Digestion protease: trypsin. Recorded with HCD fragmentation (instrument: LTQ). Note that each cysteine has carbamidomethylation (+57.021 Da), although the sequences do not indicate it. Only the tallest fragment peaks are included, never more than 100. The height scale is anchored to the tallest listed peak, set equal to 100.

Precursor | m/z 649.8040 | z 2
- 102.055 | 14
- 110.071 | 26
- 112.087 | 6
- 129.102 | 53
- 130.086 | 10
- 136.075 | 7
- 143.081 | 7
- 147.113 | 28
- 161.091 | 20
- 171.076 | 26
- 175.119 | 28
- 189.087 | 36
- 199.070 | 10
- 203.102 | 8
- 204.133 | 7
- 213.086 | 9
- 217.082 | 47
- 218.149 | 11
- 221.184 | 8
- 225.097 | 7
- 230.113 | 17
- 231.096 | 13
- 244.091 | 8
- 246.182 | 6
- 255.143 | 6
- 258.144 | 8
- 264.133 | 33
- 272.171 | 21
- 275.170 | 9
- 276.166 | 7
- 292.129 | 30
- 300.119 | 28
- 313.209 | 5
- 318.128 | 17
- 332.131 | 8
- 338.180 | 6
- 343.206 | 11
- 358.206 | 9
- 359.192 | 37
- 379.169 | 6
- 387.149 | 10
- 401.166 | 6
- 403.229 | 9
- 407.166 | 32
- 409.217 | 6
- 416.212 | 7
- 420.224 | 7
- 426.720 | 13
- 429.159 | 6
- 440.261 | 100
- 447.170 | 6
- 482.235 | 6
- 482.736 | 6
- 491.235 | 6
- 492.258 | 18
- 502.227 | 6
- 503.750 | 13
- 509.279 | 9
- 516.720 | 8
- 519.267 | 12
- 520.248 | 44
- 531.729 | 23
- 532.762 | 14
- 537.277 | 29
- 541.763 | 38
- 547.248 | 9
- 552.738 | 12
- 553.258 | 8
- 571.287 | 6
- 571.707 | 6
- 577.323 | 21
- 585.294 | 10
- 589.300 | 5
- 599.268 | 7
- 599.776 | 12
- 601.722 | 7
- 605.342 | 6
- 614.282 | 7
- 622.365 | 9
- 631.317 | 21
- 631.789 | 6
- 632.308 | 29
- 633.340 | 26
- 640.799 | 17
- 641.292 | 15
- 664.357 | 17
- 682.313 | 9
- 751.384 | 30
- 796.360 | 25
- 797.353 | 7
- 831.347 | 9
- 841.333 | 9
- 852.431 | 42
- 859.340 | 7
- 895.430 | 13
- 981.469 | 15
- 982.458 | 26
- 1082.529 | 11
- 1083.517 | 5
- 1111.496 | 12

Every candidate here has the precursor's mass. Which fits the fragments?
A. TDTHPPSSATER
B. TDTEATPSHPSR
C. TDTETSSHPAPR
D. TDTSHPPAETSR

C = TDTETSSHPAPR.

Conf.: 0.99
Annotation: 102.055 immonium E; 110.071 immonium H; 112.087 immonium R-NH3; 175.119 y1; 189.087 a2; 199.070 b2-H2O; 217.082 b2; 255.143 y2-NH3; 272.171 y2; 300.119 b3-H2O; 318.128 b3; 343.206 y3; 426.720 y8++; 429.159 b4-H2O; 440.261 y4; 447.170 b4; 482.235 y9-H2O++; 482.736 y9-NH3++; 491.235 y9++; 532.762 y10-H2O++; 541.763 y10++; 577.323 y5; 599.268 y11++; 640.799 p-H2O++; 641.292 p-NH3++; 664.357 y6; 751.384 y7; 831.347 a8; 841.333 b8-H2O; 852.431 y8; 859.340 b8; 981.469 y9; 1082.529 y10